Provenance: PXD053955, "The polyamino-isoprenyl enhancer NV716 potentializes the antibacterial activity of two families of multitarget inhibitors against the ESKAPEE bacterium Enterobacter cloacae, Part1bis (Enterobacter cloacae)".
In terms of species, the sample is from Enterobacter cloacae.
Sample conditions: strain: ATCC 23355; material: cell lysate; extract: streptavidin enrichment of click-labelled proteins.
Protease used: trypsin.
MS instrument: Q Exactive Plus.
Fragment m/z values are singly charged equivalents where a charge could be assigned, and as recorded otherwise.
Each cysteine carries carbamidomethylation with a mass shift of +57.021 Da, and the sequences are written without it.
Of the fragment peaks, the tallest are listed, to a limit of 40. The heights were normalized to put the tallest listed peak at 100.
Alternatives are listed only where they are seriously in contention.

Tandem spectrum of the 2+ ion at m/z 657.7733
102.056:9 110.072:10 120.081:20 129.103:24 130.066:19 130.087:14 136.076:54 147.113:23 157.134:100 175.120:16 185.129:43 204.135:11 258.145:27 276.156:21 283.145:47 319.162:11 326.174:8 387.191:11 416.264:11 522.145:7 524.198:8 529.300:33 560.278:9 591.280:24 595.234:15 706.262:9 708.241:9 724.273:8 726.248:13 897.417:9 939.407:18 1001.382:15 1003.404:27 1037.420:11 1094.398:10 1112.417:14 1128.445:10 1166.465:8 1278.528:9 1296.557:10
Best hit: ALEGEAEWEEK + an aluminium ion in place of three protons (+23.958 Da) (site open) - 0.90
Observed mass: 1313.532 Da
Fragment ions: y1 147.113; y2 276.156; y4 591.280; y8 1001.382; b2 185.129; b5 524.198; b6 595.234; b7 724.273; y1-H2O 129.103; y1-NH3 130.087; y2-H2O 258.145; y3-H2O 387.191; y9-H2O 1112.417; b7-H2O 706.262; a2 157.134; immonium E 102.056